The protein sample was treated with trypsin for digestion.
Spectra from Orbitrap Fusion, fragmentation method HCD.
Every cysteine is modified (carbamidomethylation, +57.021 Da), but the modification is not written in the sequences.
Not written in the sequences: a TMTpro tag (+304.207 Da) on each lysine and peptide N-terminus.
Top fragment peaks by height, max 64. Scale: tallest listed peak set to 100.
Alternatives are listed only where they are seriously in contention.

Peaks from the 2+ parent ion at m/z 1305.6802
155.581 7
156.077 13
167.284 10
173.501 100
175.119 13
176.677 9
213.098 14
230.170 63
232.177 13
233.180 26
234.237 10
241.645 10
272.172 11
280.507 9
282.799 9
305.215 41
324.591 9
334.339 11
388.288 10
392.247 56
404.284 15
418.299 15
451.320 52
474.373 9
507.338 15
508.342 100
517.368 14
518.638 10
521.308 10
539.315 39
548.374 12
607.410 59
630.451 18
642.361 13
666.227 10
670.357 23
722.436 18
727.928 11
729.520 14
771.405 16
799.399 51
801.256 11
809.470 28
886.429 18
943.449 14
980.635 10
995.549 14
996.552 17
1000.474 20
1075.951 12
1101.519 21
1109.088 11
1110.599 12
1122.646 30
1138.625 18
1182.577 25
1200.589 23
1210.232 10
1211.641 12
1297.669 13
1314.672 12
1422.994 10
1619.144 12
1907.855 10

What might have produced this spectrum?
SFMESGGTVLSTNWSDVGK (highly likely, 90%)

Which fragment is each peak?
508.34 (y2); 607.41 (y3); 392.25 (b1); 451.32 (y1); 799.40 (b4); 305.22 (tag ion); 539.32 (b2); 809.47 (y5); 1182.58 (b9-H2O); 670.36 (b3); 1200.59 (b9); 1101.52 (b8); 1000.47 (b7); 722.44 (y4); 886.43 (b5); 996.55 (y6 iso1); 771.41 (a4); 995.55 (y6); 943.45 (b6); 1297.67 (y9); 642.36 (a3); 521.31 (b2-H2O)

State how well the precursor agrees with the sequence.
Against the calculated m/z of 1305.6719, the error is +6.4 ppm.

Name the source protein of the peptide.
Protein SGT1 homolog (Sugt1, B0BN85), residues 302 to 320.

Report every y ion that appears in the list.
y1, y2, y3, y4, y5, y6 and y9.

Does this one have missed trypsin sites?
Zero.